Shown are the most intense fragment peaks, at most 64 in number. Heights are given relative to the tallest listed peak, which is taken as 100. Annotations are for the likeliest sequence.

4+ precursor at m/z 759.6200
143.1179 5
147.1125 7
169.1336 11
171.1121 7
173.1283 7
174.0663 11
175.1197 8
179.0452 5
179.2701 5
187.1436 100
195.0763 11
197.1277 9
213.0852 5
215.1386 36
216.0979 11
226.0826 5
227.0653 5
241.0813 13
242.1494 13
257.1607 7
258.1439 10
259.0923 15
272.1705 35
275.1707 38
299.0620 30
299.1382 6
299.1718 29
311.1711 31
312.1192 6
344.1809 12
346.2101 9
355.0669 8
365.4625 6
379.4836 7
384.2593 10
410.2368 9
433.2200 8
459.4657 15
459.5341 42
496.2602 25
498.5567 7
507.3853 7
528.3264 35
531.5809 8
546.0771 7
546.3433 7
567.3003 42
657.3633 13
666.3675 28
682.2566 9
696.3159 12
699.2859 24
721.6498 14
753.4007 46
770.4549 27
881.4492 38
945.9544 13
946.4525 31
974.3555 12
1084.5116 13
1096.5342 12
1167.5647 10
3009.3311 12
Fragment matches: 175.1197 (y1 +R), 272.1705 (y2 +P), 496.2602 (y4 +SH), 567.3003 (y5 +A), 666.3675 (y6 +V), 753.4007 (y7 +S), 881.4492 (y8 +Q), 1096.5342 (y10 +SQ), 1167.5647 (y11 +A), 945.9544 (y18++), 1084.5116 (y20++ +YN), 215.1386 (b2 +TL), 344.1809 (b3 +E), 197.1277 (b2-H2O), 187.1436 (a2), 143.1179 (internal VA-CO), 171.1121 (internal VA), 216.0979 (internal SQ), 258.1439 (internal SVA), 311.1711 (internal NPV), 410.2368 (internal PVNV), 946.4525 (y18++ M+1)
Proposed peptides:
* TLENPVNVYNPSHSDSLASQQSVASHPR as its M+1 isotope: likely
* TLENPVN(deam)VYNPSHSDSLASQQSVASHPR: unlikely
* TLEN(deam)PVNVYNPSHSDSLASQQSVASHPR: unlikely
Protein: Protein transport protein Sec16A (SEC16A, O15027); Position in protein: 1001-1028; Organism: Homo sapiens; Measured neutral mass: 3034.451 Da (M+1 peak)

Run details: In terms of species, the sample is from Homo sapiens. The sample: strain: U2OS; material: whole cell lysate; method: SILAC (light vs heavy arginine), Q Exactive Top10 DDA. Cleavage enzyme: trypsin. MS/MS fragmentation: HCD.